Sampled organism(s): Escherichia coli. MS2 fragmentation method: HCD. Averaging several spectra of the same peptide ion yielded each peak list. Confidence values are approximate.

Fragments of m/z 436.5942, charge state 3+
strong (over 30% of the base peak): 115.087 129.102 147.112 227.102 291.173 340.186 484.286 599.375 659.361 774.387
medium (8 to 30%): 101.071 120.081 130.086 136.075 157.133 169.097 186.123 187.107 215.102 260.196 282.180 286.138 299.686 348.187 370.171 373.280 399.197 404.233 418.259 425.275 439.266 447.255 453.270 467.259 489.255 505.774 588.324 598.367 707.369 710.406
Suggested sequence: [Carbamidomethyl]-LKANPQPELLK
Confidence: 0.55
Not ruled out: LK[Carbamidomethyl]ANPQPELLK (0.45)
Taxon: Escherichia coli
Ion assignments, assuming the first: {"101.071": "Imm-Q", "129.102": "y1-H2O", "130.086": "y1-NH3", "147.112": "y1", "260.196": "y2", "282.180": "b2-NH3", "291.173": "b5++", "340.186": "int. PEL", "373.280": "y3", "404.233": "y7-NH3++", "453.270": "int. PELL", "467.259": "b4-NH3", "484.286": "b4", "599.375": "y5", "710.406": "y6-NH3"}